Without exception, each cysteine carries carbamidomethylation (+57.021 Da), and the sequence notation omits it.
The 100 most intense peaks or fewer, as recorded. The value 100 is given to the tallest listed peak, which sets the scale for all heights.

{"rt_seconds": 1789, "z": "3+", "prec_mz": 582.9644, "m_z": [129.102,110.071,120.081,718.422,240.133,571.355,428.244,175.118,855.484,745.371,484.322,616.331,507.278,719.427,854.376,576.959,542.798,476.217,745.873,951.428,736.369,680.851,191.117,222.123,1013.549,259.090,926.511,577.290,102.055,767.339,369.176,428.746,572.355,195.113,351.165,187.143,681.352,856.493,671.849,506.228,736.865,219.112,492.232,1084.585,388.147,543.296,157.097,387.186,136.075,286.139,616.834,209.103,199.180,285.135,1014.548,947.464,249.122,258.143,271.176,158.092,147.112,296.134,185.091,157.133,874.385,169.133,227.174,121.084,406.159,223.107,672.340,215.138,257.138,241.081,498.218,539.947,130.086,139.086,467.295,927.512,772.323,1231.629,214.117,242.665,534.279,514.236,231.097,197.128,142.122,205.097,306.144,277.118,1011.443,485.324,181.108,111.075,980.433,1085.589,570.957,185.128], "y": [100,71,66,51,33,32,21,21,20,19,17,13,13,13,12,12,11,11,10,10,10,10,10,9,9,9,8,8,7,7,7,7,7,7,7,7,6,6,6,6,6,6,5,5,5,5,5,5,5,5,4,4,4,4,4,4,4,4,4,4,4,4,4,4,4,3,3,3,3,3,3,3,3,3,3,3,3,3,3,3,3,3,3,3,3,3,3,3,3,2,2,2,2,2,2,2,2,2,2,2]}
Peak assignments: 175.118 -> y1 | 484.322 -> y4 | 242.665 -> y4++ | 571.355 -> y5 | 718.422 -> y6 | 855.484 -> y7 | 428.244 -> y7++ | 926.511 -> y8 | 1013.549 -> y9 | 507.278 -> y9++ | 1084.585 -> y10 | 542.798 -> y10++ | 616.331 -> y11++ | 680.851 -> y12++ | 745.371 -> y13++ | 539.947 -> y14+++ | 258.143 -> b2 | 387.186 -> b3 | 158.092 -> y1-NH3 | 271.176 -> y2-NH3 | 467.295 -> y4-NH3 | 534.279 -> y10-NH3++ | 671.849 -> y12-H2O++ | 672.340 -> y12-NH3++ | 736.369 -> y13-H2O++ | 240.133 -> b2-H2O | 369.176 -> b3-H2O | 185.091 -> b3-H2O++ | 498.218 -> b4-H2O | 874.385 -> b8-H2O | 1011.443 -> b9-H2O | 506.228 -> b9-H2O++ | 102.055 -> a1 | 576.959 -> parent-H2O+++ | 169.133 -> int. PV-CO | 181.108 -> int. AH-CO | 191.117 -> int. FA-CO | 197.128 -> int. PV | 209.103 -> int. AH | 219.112 -> int. FA | 231.097 -> int. EE-CO | 241.081 -> int. EE-H2O | 249.122 -> int. EF-CO | 257.138 -> int. HF-CO | 259.090 -> int. EE | 277.118 -> int. EF | 285.135 -> int. HF | 296.134 -> int. SAH | 306.144 -> int. FAS | 388.147 -> int. EEF-H2O | 406.159 -> int. EEF | 110.071 -> Imm-H | 120.081 -> Imm-F | 111.075 -> Imm-H M+1 | 121.084 -> Imm-F M+1 | 428.746 -> y7++ M+1 | 485.324 -> y4 M+1 | 543.296 -> y10++ M+1 | 572.355 -> y5 M+1 | 577.290 -> parent-H2O+++ M+1 | 616.834 -> y11++ M+1 | 681.352 -> y12++ M+1 | 719.427 -> y6 M+1 | 736.865 -> y13-H2O++ M+1 | 745.873 -> y13++ M+1 | 856.493 -> y7 M+1 | 927.512 -> y8 M+1 | 1014.548 -> y9 M+1 | 1085.589 -> y10 M+1
Proposed sequence: EKEEFASAHFSPVLR
Certainty: 99%
Modifications: none; Calculated mass: 1745.8737 Da; Mass error: -1.3 ppm; Matched intensity: 73%; Cleavages seen: 12 of 14; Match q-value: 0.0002; Protein match: Telomere length regulation protein TEL2 homolog (TELO2, Q9Y4R8)

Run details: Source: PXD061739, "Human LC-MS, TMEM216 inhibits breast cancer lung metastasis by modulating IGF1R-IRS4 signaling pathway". The material is from Homo sapiens. Sample conditions: strain: 293FT; material: cells; genotype: Flag-TMEM216 expression; treatment: Flag pull-down, bait TMEM216; extract: anti-Flag affinity eluate, SDS-PAGE gel band. Digested with trypsin. MS instrument: Q Exactive | fragmentation: HCD.